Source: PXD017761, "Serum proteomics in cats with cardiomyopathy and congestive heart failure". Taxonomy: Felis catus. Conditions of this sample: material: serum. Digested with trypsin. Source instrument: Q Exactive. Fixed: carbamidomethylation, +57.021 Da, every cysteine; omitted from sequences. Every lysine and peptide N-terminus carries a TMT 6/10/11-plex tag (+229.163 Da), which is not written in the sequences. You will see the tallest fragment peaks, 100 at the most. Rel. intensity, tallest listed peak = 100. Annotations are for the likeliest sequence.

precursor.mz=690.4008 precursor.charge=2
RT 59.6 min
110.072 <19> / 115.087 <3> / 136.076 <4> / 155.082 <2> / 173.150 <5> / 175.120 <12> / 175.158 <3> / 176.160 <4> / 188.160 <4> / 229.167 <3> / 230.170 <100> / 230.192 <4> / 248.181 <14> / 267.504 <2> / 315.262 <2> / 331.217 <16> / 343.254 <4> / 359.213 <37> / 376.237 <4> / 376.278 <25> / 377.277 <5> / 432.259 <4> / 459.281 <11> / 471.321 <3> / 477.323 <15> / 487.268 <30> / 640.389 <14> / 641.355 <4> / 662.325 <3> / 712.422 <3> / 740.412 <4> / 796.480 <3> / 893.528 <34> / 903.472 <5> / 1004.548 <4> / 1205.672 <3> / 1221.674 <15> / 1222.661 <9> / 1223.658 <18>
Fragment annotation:
| m/z | ion |
|---|---|
| 376.278 | y1 +K |
| 477.323 | y2 +T |
| 640.389 | y3 +Y |
| 796.480 | y5 +GV |
| 893.528 | y6 +P |
| 359.213 | b1 +E |
| 487.268 | b2 +Q |
| 641.355 | b4 +PG |
| 740.412 | b5 +V |
| 903.472 | b6 +Y |
| 1004.548 | y7-NH3 |
| 331.217 | a1 |
| 459.281 | a2 |
| 712.422 | a5 |
| 155.082 | internal-PG |
| 136.076 | imm(Y) |
| 230.170 | intact tag |
Proposed peptide: EQPGVYTK (0.99)
Mods: only the fixed ones | Elemental formula: C57[13C]8H104N12[15N]2O18 | Mass error: +0.6 ppm | Intensity explained: 69% | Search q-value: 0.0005 | Precursor neutral mass: 1378.787 Da | Order not shown by the fragments: none